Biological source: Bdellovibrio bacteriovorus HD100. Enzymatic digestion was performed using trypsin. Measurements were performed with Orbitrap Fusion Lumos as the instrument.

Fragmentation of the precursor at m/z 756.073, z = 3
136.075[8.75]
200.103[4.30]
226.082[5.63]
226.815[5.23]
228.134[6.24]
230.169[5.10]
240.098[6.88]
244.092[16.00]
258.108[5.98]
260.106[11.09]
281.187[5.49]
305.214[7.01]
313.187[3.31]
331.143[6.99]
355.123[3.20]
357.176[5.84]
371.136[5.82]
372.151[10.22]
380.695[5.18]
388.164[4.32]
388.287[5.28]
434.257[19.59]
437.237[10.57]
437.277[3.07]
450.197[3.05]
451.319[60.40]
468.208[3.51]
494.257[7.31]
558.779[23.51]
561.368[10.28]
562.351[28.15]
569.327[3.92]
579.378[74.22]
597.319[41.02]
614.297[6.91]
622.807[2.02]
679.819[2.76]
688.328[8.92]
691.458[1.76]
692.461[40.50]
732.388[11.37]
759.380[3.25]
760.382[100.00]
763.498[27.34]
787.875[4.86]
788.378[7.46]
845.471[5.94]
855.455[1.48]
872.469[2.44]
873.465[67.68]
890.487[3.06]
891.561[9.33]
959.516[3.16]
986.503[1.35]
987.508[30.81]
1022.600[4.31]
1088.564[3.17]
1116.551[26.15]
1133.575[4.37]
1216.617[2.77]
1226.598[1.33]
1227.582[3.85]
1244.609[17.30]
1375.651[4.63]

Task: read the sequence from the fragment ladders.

Neutral mass 2265.197 Da (precursor m/z 756.073, 3+).

The y-ion series, read from the C-terminus, with a start of 19.018 (water plus a proton):
y1 451.319: +432.301 = K(+304.21)
y2 579.378: +128.059 = Q
y3 692.461: +113.083 = L/I
y4 763.498: +71.037 = A
y5 891.561: +128.063 = Q
y6 1022.600: +131.039 = M
From the final y ion to the whole peptide (MH+): 1243.60 = an open gap

Start at 1.007 (a proton) and follow the b series from the N-terminus:
b1 434.257: +433.250 = E with the terminal +304.21
b2 597.319: +163.062 = Y
b3 760.382: +163.063 = Y
b4 873.465: +113.083 = L/I
b5 987.508: +114.043 = N
b6 1116.551: +129.043 = E
b7 1244.609: +128.058 = Q
b8 1375.651: +131.042 = M

Calculated mass 2265.196 Da; matched peptide (tmtpro)-EYYLNEQMQAIQK(tmtpro). The ladders do not distinguish L from I.

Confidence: 0.99
Peak assignments: Y immonium = 136.075; int(QA) = 200.103; int(NE-H2O) = 226.082; int(LN) = 228.134; int(EQ-H2O) = 240.098; int(NE) = 244.092; int(EQ) = 258.108; int(QM) = 260.106; cleaved tag = 305.214; int(QAI) = 313.187; int(MQA) = 331.143; int(LNE) = 357.176; int(NEQ) = 372.151; int(QMQ) = 388.164; b1 = 434.257; y1 = 451.319; y2-H2O = 561.368; y2-NH3 = 562.351; a2 = 569.327; y2 = 579.378; b2 = 597.319; y3 = 692.461; a3 = 732.388; b3 = 760.382; y4 = 763.498; a4 = 845.471; b4-H2O = 855.455; b4 = 873.465; y5 = 891.561; a5 = 959.516; b5 = 987.508; y6 = 1022.600; a6 = 1088.564; b6 = 1116.551; a7 = 1216.617; b7-H2O = 1226.598; b7-NH3 = 1227.582; b7 = 1244.609; b8 = 1375.651